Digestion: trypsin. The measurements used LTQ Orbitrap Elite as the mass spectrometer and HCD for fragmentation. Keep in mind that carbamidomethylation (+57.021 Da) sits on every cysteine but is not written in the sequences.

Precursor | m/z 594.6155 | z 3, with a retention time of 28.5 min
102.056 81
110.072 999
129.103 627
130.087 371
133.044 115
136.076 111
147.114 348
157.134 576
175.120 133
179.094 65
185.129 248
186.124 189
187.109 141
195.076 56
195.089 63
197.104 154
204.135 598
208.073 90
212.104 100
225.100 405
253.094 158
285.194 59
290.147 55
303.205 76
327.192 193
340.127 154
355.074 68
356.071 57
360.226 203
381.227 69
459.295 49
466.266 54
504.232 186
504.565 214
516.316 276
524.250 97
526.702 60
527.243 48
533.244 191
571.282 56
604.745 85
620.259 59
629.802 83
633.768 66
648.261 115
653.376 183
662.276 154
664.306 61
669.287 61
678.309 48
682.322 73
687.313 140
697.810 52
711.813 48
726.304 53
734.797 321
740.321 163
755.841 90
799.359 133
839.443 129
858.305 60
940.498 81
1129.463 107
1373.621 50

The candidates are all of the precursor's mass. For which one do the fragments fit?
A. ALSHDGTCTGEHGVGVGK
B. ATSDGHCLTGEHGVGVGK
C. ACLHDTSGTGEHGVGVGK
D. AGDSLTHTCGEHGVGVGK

Candidate A: ALSHDGTCTGEHGVGVGK. Tally of matched b and y ions: 23 for A, 15 for B, 15 for C and 15 for D.

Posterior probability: 0.99
Matched peaks: 102.056 immonium E, 110.072 immonium H, 129.103 y1-H2O, 130.087 y1-NH3, 133.044 immonium C(cam), 147.114 y1, 157.134 a2, 185.129 b2, 186.124 y2-H2O, 187.109 y2-NH3, 195.089 int HG, 197.104 int SH-CO, 204.135 y2, 225.100 int SH, 253.094 int HD, 285.194 y3-H2O, 303.205 y3, 327.192 y7(2+), 340.127 int SHD, 360.226 y4, 459.295 y5, 504.232 y15(3+), 504.565 y15(3+) 13C, 516.316 y6, 524.250 b5, 533.244 y16(3+), 629.802 y13(2+), 633.768 b12(2+), 653.376 y7, 662.276 b13(2+), 664.306 b7-H2O, 678.309 y14-H2O(2+), 682.322 b7, 687.313 y14(2+), 711.813 b14(2+), 740.321 b15(2+), 755.841 y15(2+), 799.359 y16(2+), 839.443 y9, 940.498 y10, 1129.463 b11, 1373.621 y14